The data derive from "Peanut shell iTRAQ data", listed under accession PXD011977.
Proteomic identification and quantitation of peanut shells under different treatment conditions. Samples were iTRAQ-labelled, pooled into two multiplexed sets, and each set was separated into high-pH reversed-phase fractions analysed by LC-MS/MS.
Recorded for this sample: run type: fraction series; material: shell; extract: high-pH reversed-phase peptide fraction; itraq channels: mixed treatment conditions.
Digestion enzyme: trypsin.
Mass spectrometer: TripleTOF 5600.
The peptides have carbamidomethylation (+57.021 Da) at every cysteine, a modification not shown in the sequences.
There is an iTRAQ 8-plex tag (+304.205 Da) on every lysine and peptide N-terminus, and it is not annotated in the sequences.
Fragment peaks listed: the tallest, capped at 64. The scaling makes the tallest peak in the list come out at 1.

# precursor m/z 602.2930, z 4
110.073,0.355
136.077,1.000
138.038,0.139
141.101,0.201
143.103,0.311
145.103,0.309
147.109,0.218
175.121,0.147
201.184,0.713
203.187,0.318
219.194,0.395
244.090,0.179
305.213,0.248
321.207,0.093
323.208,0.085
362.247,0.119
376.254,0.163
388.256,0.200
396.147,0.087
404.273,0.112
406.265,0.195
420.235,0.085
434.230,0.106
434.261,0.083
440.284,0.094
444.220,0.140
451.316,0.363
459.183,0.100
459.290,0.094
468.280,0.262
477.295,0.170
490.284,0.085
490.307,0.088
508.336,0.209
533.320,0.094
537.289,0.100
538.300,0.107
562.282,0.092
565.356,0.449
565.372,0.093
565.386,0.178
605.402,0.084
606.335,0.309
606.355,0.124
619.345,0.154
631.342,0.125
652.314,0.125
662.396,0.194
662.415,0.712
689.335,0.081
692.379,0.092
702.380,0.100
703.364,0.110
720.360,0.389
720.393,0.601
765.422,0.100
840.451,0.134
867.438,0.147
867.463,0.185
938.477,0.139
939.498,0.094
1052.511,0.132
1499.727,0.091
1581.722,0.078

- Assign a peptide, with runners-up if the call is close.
  TAENFANATGDQGYPGGK 99%

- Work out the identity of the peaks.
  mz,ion
136.077,imm(Y)
662.415,y4+
720.393,b4+
565.356,y3+
451.316,y1+
606.335,b3+
305.213,whole tag
508.336,y2+
406.265,b1+
867.463,b5+
477.295,b2+
938.477,b6+
1052.511,b7+
703.364,b4-NH3+
702.380,b4-H2O+
459.290,b2-H2O+
692.379,a4+
1581.722,b13+

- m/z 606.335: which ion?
  That's b3+ at m/z 606.335, in other words the first 3 residues (TAE), charge 1+.

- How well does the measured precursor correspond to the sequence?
  Using the theoretical m/z of 602.3091, one obtains an error of -26.7 ppm.

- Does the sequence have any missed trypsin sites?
  Count: 0.

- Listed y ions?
  y1, y2, y3 and y4.